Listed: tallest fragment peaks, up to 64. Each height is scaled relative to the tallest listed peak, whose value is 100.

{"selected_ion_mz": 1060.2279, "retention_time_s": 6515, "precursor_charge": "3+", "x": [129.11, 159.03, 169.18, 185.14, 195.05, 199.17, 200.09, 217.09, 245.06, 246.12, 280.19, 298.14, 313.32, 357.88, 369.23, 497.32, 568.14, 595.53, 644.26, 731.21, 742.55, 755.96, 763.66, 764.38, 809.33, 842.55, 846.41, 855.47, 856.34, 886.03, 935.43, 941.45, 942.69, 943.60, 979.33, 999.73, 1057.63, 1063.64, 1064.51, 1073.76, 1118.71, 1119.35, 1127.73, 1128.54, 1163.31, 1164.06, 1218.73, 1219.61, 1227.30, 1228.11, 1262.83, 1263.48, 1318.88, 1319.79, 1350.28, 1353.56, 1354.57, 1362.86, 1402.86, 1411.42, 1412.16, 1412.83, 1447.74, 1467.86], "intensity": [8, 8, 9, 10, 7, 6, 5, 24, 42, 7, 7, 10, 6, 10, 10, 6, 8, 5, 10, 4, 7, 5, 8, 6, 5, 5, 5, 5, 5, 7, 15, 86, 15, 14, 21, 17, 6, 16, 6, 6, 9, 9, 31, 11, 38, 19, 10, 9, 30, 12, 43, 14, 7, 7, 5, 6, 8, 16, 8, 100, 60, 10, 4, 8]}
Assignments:
y24++	1411.42
y24+++	941.45
y21++	1262.83
b2	245.06
y19++	1163.31
y18++	1127.73
y20++	1227.30
a2	217.09
y16++	999.73
y23++	1362.86
y17++	1063.64
y5	644.26
y18-H2O++	1118.71
Imm-W	159.03
y25++	1467.86
y14++	886.03
Call: LMIPSLAQAQQLNEDQIQELRDIVAWR
Est. probability: 0.99
Modified residues: none; Monoisotopic mass: 3177.6605 Da; Backbone bonds with an ion: 11 of 26; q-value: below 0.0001; Observed mass: 3177.662 Da; Order not fixed by the main ion series: L1-M2, S5-L6, L12-N13, E14-D22, I23-R27

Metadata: Digestion: trypsin. Instrument used: Orbitrap Fusion. Fragmentation used: HCD. MS2 resolution: low (0.5 m/z tolerance).